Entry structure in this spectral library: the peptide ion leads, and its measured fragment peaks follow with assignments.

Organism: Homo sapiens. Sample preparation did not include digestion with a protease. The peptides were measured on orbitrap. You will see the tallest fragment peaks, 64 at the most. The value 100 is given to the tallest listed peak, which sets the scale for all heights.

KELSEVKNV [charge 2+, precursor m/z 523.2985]
74.060 8
84.045 7 imm(E-18)
84.082 69 imm(K-17)
86.097 26 imm(L/I)
87.056 11 imm(N)
91.058 2
101.072 6
101.108 4 a1
102.056 9 imm(E)
110.072 20
118.087 7 y1
120.081 4
129.103 100
136.076 6
143.119 4
155.082 2
159.077 3
173.092 14
173.129 8
201.087 10
215.102 7 y2-17
218.876 7
228.171 3
232.129 13 y2
240.134 18 b2-18
241.118 2 b2-17
246.182 4
258.147 3 b2
301.060 10
303.055 4
330.170 2
360.227 8 y3
371.231 4 b3
416.660 2
455.751 3 b8-18^2+
456.239 4 b8-17^2+
458.256 5 b4
459.288 2 y4
465.749 3
468.660 5
473.257 12
473.760 20
500.661 3
500.792 4
513.771 3
514.287 6 parent-18^2+
587.300 4 b5
658.358 3
668.364 4 b6-18
671.364 3
675.370 3 y6
686.369 14 b6
707.345 4
727.414 5
786.445 5
788.447 5 y7
799.390 14
814.462 20 b7
844.482 3
917.486 6 y8
927.480 6
928.511 17 b8
1028.562 23
1062.427 3
Confidence in the match: confident

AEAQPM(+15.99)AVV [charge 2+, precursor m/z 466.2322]
70.065 10 imm(P)
72.081 100 imm(V)
74.061 2
84.046 4 imm(E-18)
84.081 8
86.097 21
101.072 5 imm(Q)
101.975 2
102.056 7 imm(E)
110.072 6
118.087 33 y1
120.082 5
129.103 9
132.102 4
136.076 3
143.118 5 int(AV-28)
155.082 5
158.061 3
159.076 3
171.114 3 int(AV)
173.093 24 a2
185.165 2
187.072 3
200.103 7 int(AQ)
201.087 34 b2
217.155 6 y2
219.079 1 int(M(+15.99)A)
245.096 21 int(PM(+15.99))
249.123 2
262.123 4
272.125 9 b3
289.151 6
302.100 1
316.133 31 int(PM(+15.99)A)
318.149 1 int(M(+15.99)AV)
333.160 2
351.203 1
356.128 4
363.027 1
387.211 19
400.183 10 b4
415.202 18 int(PM(+15.99)AV)
427.167 5
444.191 2 int(AQPM(+15.99))
468.283 1 y5-64
486.248 1
497.236 6 b5
498.202 1
515.232 2
516.213 5
530.328 1
532.279 10 y5
552.279 17
587.254 1
604.280 3
615.284 2
644.274 46 b6
651.316 3
689.394 2
697.304 2 b7-18
698.294 1
715.310 19 b7
814.381 2 b8
1061.658 3
Confidence in the match: confident

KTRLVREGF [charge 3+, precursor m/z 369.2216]
84.082 40 imm(K-17)
85.066 1
86.097 2 imm(L/I)
120.081 8 imm(F)
129.103 1
136.076 2
166.087 4 y1
223.108 1 y2
241.130 1
448.278 1
508.253 1 y4
607.318 2 y5
720.403 4 y6
795.446 1
830.484 19
840.473 2
858.485 2
876.505 4 y7
923.546 4 b8-17
933.529 5
941.546 23
943.506 3
959.546 4 y8-18
977.554 100 y8
987.540 9
1005.550 4
1088.622 30
Confidence in the match: confident